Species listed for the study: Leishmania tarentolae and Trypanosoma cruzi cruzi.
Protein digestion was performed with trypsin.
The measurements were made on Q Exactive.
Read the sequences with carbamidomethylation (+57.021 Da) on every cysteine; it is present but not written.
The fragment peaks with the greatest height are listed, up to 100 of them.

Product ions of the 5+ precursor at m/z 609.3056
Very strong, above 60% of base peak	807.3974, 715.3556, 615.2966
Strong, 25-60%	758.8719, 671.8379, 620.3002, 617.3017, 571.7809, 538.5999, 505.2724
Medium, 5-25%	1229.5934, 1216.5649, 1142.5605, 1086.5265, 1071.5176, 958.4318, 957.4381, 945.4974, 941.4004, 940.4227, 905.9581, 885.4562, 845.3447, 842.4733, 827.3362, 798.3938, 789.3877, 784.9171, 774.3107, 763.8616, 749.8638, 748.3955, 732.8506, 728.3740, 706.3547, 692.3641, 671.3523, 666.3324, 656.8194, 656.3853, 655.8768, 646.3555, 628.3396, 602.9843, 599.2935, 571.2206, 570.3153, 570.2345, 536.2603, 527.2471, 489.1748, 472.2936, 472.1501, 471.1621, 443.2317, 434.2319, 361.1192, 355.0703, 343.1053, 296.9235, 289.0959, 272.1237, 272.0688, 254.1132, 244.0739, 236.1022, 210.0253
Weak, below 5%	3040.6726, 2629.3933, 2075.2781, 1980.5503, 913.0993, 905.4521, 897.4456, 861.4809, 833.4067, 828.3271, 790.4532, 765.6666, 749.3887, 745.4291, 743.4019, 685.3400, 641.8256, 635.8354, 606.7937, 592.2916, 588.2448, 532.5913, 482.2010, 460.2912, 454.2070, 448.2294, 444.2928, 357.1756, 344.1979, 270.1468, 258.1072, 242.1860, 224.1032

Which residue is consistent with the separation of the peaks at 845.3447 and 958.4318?
Gap 113.0871: leucine or isoleucine (L/I), residue mass 113.0841.

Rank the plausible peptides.
QCAEVGEALKFPVPSSLSAGEHKDATASR - almost certain, 99%

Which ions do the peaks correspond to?
int LK = 242.1860 | int PSS-H2O = 254.1132 | int GEA = 258.1072 | b2-NH3 = 272.0688 | int PSS = 272.1237 | b2 = 289.0959 | b3-NH3 = 343.1053 | int FPV = 344.1979 | int AEVG = 357.1756 | int CAE = 361.1192 | y4 = 434.2319 | y8(2+) = 443.2317 | y13(3+) = 448.2294 | int ALKF = 460.2912 | b4-H2O = 471.1621 | b4-NH3 = 472.1501 | int KFPV = 472.2936 | b4 = 489.1748 | y5 = 505.2724 | y10(2+) = 536.2603 | y16(3+) = 538.5999 | b5-H2O = 570.2345 | b5-NH3 = 571.2206 | y11(2+) = 571.7809 | b5 = 588.2448 | y12(2+) = 615.2966 | b11(2+) = 617.3017 | y6 = 620.3002 | b12-H2O(2+) = 656.8194 | y13(2+) = 671.8379 | b13-H2O(2+) = 706.3547 | b13(2+) = 715.3556 | y7 = 748.3955 | y15-H2O(2+) = 749.8638 | y15(2+) = 758.8719 | b7 = 774.3107 | b15-H2O(2+) = 798.3938 | b15(2+) = 807.3974 | b8-H2O = 827.3362 | b8-NH3 = 828.3271 | b8 = 845.3447 | y8 = 885.4562 | y18(2+) = 905.4521 | y18(2+) iso1 = 905.9581 | b9-H2O = 940.4227 | b9-NH3 = 941.4004 | b9 = 958.4318 | y10 = 1071.5176 | b10 = 1086.5265 | y11 = 1142.5605 | b11-NH3 = 1216.5649 | y12 = 1229.5934

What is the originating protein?
Uncharacterized protein (C3747_211g30, A0A2V2VUA8, Trypanosoma cruzi), residues 110 to 138 (other genes whose proteins hold it: 1).

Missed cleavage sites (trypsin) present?
2 missed: after K10 and K23.